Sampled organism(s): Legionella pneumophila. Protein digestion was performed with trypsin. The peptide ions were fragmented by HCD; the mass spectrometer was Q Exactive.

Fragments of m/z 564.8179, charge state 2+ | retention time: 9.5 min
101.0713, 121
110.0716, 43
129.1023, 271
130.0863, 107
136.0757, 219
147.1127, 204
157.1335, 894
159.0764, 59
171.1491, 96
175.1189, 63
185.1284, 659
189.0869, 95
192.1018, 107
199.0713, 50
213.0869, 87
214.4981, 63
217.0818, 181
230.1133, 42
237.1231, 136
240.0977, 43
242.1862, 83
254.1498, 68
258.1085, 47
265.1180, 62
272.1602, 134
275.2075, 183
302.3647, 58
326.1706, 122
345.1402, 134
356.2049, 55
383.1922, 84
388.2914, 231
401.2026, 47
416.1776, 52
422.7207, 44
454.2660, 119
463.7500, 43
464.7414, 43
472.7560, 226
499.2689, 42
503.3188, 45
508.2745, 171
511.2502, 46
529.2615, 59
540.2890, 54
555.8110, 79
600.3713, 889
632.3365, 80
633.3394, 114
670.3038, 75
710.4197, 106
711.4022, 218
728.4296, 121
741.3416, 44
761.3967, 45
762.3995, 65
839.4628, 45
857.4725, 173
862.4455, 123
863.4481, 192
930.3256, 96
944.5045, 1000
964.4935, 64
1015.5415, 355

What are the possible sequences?
LASEQPDIKK
How sure: 99%

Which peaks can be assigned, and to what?
101.0713,imm. Q
129.1023,y1-H2O
130.0863,y1-NH3
147.1127,y1
157.1335,a2
159.0764,internal AS
185.1284,b2
189.0869,internal SE-CO
199.0713,internal SE-H2O
213.0869,internal PD
217.0818,internal SE
230.1133,internal EQ-CO
240.0977,internal EQ-H2O
242.1862,internal IK
254.1498,b3-H2O
258.1085,internal EQ
272.1602,b3
275.2075,y2
326.1706,internal PDI
345.1402,internal SEQ
356.2049,y6-NH3++
383.1922,b4-H2O
388.2914,y3
401.2026,b4
416.1776,internal ASEQ
454.2660,internal PDIK
463.7500,y8-H2O++
472.7560,y8++
499.2689,y9-H2O++
503.3188,y4
508.2745,y9++
511.2502,b5-H2O
529.2615,b5
555.8110,p-H2O++
600.3713,y5
710.4197,y6-H2O
711.4022,y6-NH3
728.4296,y6
741.3416,b7
839.4628,y7-H2O
857.4725,y7
944.5045,y8
1015.5415,y9

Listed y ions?
y1, y2, y3, y4, y5, y6, y7, y8 and y9.

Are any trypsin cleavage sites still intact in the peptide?
Yes: after K9 (1 in all).